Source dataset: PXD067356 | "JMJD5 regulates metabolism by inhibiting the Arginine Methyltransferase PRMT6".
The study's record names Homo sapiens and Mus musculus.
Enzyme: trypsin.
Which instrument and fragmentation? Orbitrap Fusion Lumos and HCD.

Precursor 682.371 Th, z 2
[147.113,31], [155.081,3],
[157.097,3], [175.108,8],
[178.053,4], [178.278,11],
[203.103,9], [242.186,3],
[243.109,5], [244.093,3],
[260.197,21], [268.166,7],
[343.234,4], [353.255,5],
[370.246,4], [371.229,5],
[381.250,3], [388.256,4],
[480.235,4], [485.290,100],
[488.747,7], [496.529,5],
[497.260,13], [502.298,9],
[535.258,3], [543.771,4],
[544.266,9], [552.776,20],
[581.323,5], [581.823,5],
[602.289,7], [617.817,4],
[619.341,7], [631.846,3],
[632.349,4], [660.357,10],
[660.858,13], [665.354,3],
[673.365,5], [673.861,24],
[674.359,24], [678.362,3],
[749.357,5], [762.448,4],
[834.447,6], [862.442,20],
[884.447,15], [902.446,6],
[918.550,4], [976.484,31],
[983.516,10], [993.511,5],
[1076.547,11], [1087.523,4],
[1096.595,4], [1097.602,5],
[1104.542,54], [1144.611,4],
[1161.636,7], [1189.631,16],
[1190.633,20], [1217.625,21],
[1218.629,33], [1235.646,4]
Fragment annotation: 147.113: y1, 260.197: y2, 388.256: y3, 502.298: y4, 762.448: y6, 918.550: y7, 1161.636: y9, 581.323: y9^2, 631.846: y10^2, 203.103: b2, 602.289: b5, 749.357: b6, 862.442: b7, 976.484: b8, 488.747: b8^2, 1104.542: b9, 552.776: b9^2, 1217.625: b10, 242.186: y2-H2O, 370.246: y3-H2O, 371.229: y3-NH3, 1144.611: y9-NH3, 480.235: b8-NH3^2, 1087.523: b9-NH3, 543.771: b9-H2O^2, 544.266: b9-NH3^2, 175.108: a2, 834.447: a7, 1076.547: a9, 1189.631: a10, 673.365: parent-H2O^2, 673.861: parent-NH3^2, 243.109: int. NQ, 244.093: int. NE, 581.823: y9^2 iso1, 632.349: y10^2 iso1, 674.359: parent-NH3^2 iso1, 1190.633: a10 iso1
Possible identities:
#1 TTNERFLNQIK, 99%
Monoisotopic mass: 1362.7256 Da
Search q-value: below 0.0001
Protein's organism: Homo sapiens
Order taken from the database: N3-E4